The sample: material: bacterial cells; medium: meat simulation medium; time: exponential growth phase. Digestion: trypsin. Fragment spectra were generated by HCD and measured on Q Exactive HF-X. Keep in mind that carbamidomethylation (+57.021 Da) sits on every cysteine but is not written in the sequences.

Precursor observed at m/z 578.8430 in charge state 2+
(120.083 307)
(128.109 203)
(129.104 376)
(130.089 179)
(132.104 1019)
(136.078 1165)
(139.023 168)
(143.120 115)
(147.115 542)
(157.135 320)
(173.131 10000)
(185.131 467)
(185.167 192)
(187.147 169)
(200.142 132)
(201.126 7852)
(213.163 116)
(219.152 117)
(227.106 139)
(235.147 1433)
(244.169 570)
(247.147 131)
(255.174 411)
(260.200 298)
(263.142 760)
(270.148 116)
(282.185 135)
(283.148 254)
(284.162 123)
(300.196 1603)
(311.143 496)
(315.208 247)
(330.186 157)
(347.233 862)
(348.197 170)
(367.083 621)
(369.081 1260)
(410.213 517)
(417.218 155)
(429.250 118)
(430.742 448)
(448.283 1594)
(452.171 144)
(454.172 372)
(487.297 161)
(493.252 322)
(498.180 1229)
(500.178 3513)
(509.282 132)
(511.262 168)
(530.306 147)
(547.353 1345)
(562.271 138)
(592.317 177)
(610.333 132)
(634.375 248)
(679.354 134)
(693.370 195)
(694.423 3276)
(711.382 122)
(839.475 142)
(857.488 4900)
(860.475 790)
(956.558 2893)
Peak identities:
y1: 147.12
y2: 260.20
y3: 347.23
y4: 448.28
y5: 547.35
y6: 694.42
y7: 857.49
y7^2+: 429.25
y8: 956.56
b2: 201.13
b3: 300.20
b5: 610.33
y1-H2O: 129.10
y1-NH3: 130.09
y7-H2O: 839.48
b3-H2O: 282.19
b5-H2O: 592.32
a2: 173.13
int. LV-CO: 185.17
int. LV: 213.16
int. FV-CO: 219.15
int. VY-CO: 235.15
int. FV: 247.15
int. VY: 263.14
int. YF-CO: 283.15
int. YF: 311.14
int. FVT-H2O: 330.19
int. FVT: 348.20
int. VYF: 410.21
int. VYFV: 509.28
int. YFVT: 511.26
immonium F: 120.08
immonium Y: 136.08
Peptide: SLVYFVTSLK (confident)
Precursor mass error: +15.1 ppm
Intensity explained: 75%
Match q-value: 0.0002
Source protein: Magnesium transporter (BTBSAS_30075, A0A1D2K7D8)
Species: Brochothrix thermosphacta
Order not shown by the fragments: S1-L2